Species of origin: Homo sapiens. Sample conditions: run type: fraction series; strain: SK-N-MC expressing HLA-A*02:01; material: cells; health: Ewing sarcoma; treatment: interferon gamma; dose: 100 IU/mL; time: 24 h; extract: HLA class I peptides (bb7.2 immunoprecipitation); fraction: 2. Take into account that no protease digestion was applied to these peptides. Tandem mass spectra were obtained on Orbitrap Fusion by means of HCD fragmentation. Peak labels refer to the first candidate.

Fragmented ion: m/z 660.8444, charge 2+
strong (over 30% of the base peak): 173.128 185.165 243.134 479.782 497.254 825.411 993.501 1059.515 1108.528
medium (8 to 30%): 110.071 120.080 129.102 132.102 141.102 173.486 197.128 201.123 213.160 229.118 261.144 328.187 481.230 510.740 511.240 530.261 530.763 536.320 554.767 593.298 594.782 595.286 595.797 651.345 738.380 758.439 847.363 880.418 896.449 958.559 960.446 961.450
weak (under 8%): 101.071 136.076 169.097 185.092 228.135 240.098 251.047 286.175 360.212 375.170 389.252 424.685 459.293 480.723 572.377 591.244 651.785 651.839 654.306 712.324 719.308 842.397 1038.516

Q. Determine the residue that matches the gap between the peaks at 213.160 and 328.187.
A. A residue mass of 115.027, that of aspartate (D), matches the observed gap of 115.027.

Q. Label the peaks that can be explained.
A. y(9)+ = 993.501, y(10)+ = 1108.528, y(7)+ = 825.411, y(9)++ = 497.254, a(2)+ = 185.165, y(8)+ = 896.449, y(10)++ = 554.767, internal LD-CO = 201.123, b(2)+ = 213.160, b(3)+ = 328.187, y(4)+ = 536.320, y(1)+ = 132.102, y(6)+ = 738.380, imm(F) = 120.080, internal LD = 229.118, internal PA-CO = 141.102, y(5)+ = 651.345, internal PA = 169.097, y(3)+ = 389.252, prec-H2O++ = 651.839

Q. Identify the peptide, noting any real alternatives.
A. VLDPASSDFTRL
Match probability: 0.99

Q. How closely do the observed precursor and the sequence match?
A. Calculated m/z: 660.8433; error: +1.6 ppm.

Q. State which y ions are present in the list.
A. y1, y3, y4, y5, y6, y7, y8, y9 and y10.